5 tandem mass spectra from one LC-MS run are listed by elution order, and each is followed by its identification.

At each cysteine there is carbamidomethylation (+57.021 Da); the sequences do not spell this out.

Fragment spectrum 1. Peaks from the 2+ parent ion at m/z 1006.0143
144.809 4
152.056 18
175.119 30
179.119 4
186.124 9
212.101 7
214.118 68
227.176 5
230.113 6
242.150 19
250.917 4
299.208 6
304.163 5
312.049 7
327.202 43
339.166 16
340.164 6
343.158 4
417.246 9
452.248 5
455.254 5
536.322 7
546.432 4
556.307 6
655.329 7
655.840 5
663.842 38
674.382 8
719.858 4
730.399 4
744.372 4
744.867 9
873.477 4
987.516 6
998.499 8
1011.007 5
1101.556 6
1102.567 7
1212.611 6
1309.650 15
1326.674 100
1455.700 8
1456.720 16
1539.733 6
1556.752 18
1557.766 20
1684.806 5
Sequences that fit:
1. [+43.0058]-GLLQTEPQNNQAKELER | 99%
Bonds covered: 12 of 16 | Species: Homo sapiens
Identified fragments: y1 (175.12), a2 (186.12), QT-H2O internal (212.10), b2 (214.12), LL internal (227.18), QT internal (230.11), LQ internal (242.15), a3 (299.21), y2 (304.16), b3 (327.20), y3 (417.25), b4 (455.25), b5 (556.31), y11-NH3 2+ (655.33), y11 2+ (663.84), y5 (674.38), y12-NH3 2+ (719.86), y7 (873.48), y8 (987.52), y9 (1101.56), y9 isotope (1102.57), y10-NH3 (1212.61), y11-NH3 (1309.65), y11 (1326.67), y12 (1455.70), y13-NH3 (1539.73), y13 (1556.75), y13 isotope (1557.77), y14 (1684.81)

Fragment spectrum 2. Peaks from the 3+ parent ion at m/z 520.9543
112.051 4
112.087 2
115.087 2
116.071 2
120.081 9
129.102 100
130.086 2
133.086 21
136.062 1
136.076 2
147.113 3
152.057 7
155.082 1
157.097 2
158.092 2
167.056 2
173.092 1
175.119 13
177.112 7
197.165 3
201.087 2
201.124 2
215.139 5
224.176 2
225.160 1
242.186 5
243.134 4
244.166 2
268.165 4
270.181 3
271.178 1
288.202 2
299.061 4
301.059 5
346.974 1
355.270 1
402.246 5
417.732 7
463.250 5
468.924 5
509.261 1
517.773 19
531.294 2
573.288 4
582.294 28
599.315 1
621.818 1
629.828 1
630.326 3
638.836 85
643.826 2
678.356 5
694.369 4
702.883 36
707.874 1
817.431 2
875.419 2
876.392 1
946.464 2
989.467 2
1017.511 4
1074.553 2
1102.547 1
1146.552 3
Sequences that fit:
1. [+43.0058]-IKLEAERFENLR | 99%
Bonds covered: 9 of 11 | Species: Homo sapiens
Identified fragments: immonium R-NH3 (112.09), immonium F (120.08), a1 (129.10), b1 (157.10), y1-NH3 (158.09), EA-CO internal (173.09), y1 (175.12), EA internal (201.09), LE-CO internal (215.14), KL internal (242.19), LE internal (243.13), b2-NH3 (268.17), y2-NH3 (271.18), y2 (288.20), y3 (402.25), y6 2+ (417.73), y11 3+ (468.92), y8-NH3 2+ (509.26), y8 2+ (517.77), y9-H2O 2+ (573.29), y9 2+ (582.29), y10-H2O 2+ (629.83), y10-NH3 2+ (630.33), y10 2+ (638.84), y5 (678.36), y11-NH3 2+ (694.37), y11 2+ (702.88), y6-NH3 (817.43), y8-NH3 (1017.51), y9-NH3 (1146.55)

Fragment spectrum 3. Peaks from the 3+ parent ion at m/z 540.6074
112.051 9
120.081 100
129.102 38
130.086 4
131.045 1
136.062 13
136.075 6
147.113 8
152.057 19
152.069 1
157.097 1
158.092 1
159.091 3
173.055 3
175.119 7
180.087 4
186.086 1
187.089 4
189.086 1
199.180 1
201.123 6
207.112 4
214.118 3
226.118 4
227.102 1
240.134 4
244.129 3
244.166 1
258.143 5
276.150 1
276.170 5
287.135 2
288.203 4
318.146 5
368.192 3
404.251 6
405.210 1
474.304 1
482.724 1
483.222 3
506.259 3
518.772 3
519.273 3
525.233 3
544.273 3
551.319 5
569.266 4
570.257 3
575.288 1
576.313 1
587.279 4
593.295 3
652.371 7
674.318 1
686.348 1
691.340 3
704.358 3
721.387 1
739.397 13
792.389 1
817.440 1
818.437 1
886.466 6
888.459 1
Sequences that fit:
1. [+43.0058]-DKVNSFFSTFKEK | 99%
Bonds covered: 8 of 12 | Species: Homo sapiens
Identified fragments: immonium F (120.08), y1-H2O (129.10), y1-NH3 (130.09), a1 (131.05), y1 (147.11), ST internal (189.09), VN internal (214.12), y2-H2O (258.14), FK internal (276.17), b2 (287.14), b3-H2O (368.19), y3 (404.25), FKE internal (405.21), b4-NH3 (483.22), TFKE internal (506.26), y4 (551.32), b5-H2O (569.27), b5-NH3 (570.26), b5 (587.28), y5 (652.37), y6-H2O (721.39), y6 (739.40), y7 (886.47)

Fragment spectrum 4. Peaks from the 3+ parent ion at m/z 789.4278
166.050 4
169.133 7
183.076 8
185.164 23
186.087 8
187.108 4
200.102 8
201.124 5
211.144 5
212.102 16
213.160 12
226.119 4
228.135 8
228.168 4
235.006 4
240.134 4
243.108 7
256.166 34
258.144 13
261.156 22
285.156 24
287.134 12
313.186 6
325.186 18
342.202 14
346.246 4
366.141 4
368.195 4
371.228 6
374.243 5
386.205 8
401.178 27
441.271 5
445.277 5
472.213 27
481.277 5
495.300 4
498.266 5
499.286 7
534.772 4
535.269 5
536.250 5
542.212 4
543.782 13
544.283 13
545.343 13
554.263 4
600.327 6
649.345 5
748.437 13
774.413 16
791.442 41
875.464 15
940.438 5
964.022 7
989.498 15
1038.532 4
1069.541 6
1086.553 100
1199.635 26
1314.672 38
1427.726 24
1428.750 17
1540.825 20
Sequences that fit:
1. [+43.0058]-LVGQGASAVLLDLPNSGGEAQAKK | 99%
Bonds covered: 12 of 23 | Species: Homo sapiens
Identified fragments: VL-CO internal (185.16), GQ internal (186.09), AQ internal (200.10), LP internal (211.14), PN internal (212.10), VL internal (213.16), a2 (228.17), SAV-H2O internal (240.13), GQG internal (243.11), b2 (256.17), SAV internal (258.14), VGQ internal (285.16), GASA internal (287.13), b3 (313.19), LPN internal (325.19), LLD internal (342.20), y3 (346.25), SAVL internal (371.23), y8-NH3 2+ (386.21), VLLD internal (441.27), b5 (498.27), y11-H2O 2+ (534.77), y11-NH3 2+ (535.27), y11 2+ (543.78), y11 2+ isotope (544.28), y5 (545.34), y12 2+ (600.33), y9 (875.46), y10 (989.50), y11-NH3 (1069.54), y11 (1086.55), y12 (1199.64), y13 (1314.67), y14 (1427.73), y15 (1540.83)

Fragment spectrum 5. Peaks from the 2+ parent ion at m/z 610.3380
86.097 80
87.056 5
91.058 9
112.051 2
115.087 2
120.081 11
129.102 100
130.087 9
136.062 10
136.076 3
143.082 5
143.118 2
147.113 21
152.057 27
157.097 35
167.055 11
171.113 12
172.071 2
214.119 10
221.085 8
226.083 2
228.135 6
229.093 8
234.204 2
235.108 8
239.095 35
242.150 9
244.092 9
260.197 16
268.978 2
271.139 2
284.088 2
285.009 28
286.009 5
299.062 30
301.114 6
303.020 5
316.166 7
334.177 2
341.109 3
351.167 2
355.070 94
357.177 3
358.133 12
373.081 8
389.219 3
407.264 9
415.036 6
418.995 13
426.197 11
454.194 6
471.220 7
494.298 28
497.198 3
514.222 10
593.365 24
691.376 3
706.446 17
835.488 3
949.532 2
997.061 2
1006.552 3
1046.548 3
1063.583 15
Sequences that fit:
1. [+43.0058]-LGGNEIVSFLK | 99%
Bonds covered: 10 of 10 | Species: Homo sapiens
Identified fragments: immonium L/I (86.10), immonium N (87.06), immonium F (120.08), a1 (129.10), y1-NH3 (130.09), y1 (147.11), b1 (157.10), GN internal (172.07), b2 (214.12), NE-H2O internal (226.08), GGN internal (229.09), SF internal (235.11), NE internal (244.09), y2 (260.20), b3 (271.14), GNE internal (301.11), VSF-H2O internal (316.17), VSF internal (334.18), NEI internal (357.18), GGNE internal (358.13), y3 (407.26), y4 (494.30), b5-NH3 (497.20), b5 (514.22), y5 (593.37), y6 (706.45), y7 (835.49), y8 (949.53), y9 (1006.55), y10-NH3 (1046.55), y10 (1063.58)

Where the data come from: Source species: Homo sapiens. Conditions of this sample: material: lung tissue; clinical group: lung squamous cell carcinoma tumor; method: label-free LC-MS/MS, Q Exactive, basic reversed-phase fractionation; fraction: bRPLC fraction 05. Proteins were cut into peptides with trypsin. Fragmentation used: HCD.